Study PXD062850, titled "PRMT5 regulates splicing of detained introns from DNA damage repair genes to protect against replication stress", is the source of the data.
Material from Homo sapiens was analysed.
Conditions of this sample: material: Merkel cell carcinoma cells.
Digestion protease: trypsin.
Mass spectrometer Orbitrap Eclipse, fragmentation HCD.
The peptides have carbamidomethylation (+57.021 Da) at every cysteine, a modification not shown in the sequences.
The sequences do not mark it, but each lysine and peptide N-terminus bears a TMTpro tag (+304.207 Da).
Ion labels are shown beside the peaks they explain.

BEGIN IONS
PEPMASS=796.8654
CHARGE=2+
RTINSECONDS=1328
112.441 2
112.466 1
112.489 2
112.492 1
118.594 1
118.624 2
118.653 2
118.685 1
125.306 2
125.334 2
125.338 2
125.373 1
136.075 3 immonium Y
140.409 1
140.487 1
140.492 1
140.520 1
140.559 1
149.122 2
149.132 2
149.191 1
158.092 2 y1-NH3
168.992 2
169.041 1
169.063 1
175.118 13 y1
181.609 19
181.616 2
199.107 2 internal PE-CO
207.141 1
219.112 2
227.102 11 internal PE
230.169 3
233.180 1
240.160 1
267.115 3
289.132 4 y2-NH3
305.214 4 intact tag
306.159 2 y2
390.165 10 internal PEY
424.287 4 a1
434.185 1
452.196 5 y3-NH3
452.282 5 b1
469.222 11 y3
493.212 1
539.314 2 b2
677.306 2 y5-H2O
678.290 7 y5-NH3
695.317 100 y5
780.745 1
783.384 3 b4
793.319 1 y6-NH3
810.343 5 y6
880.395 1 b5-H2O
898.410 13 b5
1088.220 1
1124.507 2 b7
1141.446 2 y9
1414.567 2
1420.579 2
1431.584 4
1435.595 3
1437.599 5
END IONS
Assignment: FSEDDPEYMR (confidence 99%)
Mods: only the fixed ones
Calculated mass: 1591.7149 Da
Precursor error: +0.8 ppm
Organism: Homo sapiens
Order taken from the database: E3-D4, P6-E7